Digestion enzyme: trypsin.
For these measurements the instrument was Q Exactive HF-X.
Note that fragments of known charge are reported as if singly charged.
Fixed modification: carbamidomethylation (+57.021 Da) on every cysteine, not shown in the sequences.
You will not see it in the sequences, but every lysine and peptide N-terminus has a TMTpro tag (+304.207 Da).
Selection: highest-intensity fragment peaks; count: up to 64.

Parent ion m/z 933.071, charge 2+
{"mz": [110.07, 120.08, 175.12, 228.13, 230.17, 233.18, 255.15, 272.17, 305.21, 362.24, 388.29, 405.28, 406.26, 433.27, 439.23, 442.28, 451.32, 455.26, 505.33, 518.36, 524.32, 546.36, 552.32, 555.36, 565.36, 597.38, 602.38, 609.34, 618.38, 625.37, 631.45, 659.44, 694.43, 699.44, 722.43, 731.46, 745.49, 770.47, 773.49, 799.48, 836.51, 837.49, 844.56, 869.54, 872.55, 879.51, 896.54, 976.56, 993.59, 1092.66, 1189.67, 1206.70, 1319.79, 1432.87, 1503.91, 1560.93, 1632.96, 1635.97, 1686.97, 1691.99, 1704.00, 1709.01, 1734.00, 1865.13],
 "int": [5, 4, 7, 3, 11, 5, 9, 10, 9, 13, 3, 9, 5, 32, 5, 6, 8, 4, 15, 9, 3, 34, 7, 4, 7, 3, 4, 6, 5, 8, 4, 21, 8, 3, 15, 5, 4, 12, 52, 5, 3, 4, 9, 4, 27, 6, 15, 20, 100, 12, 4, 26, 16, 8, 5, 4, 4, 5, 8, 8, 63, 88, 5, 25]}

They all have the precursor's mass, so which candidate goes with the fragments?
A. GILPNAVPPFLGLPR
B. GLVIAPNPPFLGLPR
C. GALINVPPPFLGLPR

Answer: C
Ion types: b and y; matched: 8 for A, 8 for B and 18 for C.

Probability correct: 99%
Fragment annotation: {"120.08": "immonium F", "175.12": "y1", "228.13": "int IN", "255.15": "y2-NH3", "272.17": "y2", "305.21": "tag ion", "362.24": "b1", "405.28": "a2", "433.27": "b2", "439.23": "int PPPF", "442.28": "y4", "455.26": "int PPFL", "518.36": "a3", "546.36": "b3", "552.32": "int PPPFL", "555.36": "y5", "609.34": "int PPPFLG", "625.37": "int PPFLGL", "631.45": "a4", "659.44": "b4", "745.49": "a5", "773.49": "b5", "799.48": "y7", "844.56": "a6", "872.55": "b6", "879.51": "y8-NH3", "896.54": "y8", "976.56": "y9-NH3", "993.59": "y9", "1092.66": "y10", "1189.67": "y11-NH3", "1206.70": "y11", "1319.79": "y12", "1432.87": "y13", "1503.91": "y14", "1865.13": "p"}